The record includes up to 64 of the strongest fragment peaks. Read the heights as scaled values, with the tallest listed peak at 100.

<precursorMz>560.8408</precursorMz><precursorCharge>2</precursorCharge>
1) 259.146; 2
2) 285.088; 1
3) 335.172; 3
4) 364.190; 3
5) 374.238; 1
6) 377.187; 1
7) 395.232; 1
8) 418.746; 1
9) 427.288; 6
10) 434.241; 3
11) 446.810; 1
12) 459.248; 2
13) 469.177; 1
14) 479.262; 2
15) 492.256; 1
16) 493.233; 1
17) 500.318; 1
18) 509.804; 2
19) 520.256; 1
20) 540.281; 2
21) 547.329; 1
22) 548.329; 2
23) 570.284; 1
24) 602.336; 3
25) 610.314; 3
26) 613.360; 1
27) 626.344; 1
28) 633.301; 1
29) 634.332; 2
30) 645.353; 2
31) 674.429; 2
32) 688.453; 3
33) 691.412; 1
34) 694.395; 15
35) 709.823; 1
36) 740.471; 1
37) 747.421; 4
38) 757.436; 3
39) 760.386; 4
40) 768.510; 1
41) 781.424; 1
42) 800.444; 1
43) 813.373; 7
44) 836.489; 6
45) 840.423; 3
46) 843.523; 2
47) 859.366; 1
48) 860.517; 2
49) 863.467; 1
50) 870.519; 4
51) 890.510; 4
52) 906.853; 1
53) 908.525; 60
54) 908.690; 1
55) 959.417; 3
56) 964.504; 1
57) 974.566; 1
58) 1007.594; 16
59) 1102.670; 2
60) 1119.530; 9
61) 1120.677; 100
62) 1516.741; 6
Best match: LVK[hydroxyisobutyryl]FLVGMK (90%)
Mods: hydroxyisobutyrylation on K3
Precursor mass error: -4.9 ppm
Share of listed intensity explained: 64%
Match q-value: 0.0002
Protein: Cell division cycle and apoptosis regulator protein 1 (Ccar1, Q8CH18)
Order not shown by the fragments: none
Fragment assignments: 1120.677 -> p | 908.525 -> y(7) | 1007.594 -> y(8) | 694.395 -> y(6) | 427.288 -> b(3) | 434.241 -> y(4) | 335.172 -> y(3) | 843.523 -> b(7) | 547.329 -> y(5) | 974.566 -> b(8) | 768.510 -> b(6)-H2O

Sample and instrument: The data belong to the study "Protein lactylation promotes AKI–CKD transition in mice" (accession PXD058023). Derived from Mus musculus. Experimental condition: material: kidney. Protease for the digest: trypsin. Instrument used: timsTOF Pro. The software merged each recognised isotope cluster into one peak at charge 1.